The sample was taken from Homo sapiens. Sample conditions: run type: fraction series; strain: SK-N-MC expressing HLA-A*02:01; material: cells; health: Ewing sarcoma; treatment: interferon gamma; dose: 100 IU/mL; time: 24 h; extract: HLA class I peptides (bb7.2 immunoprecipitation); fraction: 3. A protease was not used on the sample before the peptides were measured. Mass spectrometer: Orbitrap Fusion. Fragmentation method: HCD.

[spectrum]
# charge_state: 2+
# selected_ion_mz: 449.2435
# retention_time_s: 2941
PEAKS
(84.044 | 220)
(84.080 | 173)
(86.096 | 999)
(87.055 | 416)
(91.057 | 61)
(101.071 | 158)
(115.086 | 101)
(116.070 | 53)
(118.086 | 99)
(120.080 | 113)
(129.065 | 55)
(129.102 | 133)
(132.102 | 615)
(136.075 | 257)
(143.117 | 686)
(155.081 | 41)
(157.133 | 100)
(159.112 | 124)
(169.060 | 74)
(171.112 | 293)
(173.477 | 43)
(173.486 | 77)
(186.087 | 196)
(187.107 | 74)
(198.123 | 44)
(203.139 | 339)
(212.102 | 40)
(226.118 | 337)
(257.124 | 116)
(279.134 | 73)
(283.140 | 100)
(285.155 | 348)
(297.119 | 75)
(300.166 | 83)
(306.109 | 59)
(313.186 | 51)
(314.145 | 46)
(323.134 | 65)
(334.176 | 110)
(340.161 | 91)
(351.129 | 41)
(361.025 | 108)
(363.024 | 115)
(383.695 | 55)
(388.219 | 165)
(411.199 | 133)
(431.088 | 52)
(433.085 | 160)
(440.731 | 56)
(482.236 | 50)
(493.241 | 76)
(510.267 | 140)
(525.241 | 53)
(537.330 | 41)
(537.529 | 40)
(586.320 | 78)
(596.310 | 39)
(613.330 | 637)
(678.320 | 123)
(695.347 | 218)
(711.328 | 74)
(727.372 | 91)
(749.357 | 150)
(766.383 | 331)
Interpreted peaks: 132.102 y1 +L; 203.139 y2 +A; 388.219 y4 +GQ; 613.330 y6 +PQ; 727.372 y7 +N; 171.112 b2 +GL; 285.155 b3 +N; 510.267 b5 +PQ; 695.347 b7 +GQ; 766.383 b8 +A; 313.186 y3-H2O; 493.241 b5-NH3; 678.320 b7-NH3; 749.357 b8-NH3; 143.117 a2; 440.731 precursor-NH3^2+; 186.087 int. QG; 198.123 int. PQ-CO; 212.102 int. NP; 226.118 int. PQ; 257.124 int. GQA; 283.140 int. PQG; 314.145 int. QGQ; 340.161 int. NPQ; 411.199 int. PQGQ; 482.236 int. PQGQA; 84.044 immonium Q-NH3; 86.096 immonium L/I; 87.055 immonium N; 101.071 immonium Q
Rank 1: GLNPQGQAL - 0.99
Modifications: none; Formula: C38H64N12O13; Error: +1.0 ppm; Bonds covered: 5 of 8; Protein match: CREB-binding protein (CREBBP, Q92793); Neutral mass: 896.472 Da; Order taken from the database: G1-L2, P4-Q5, G6-Q7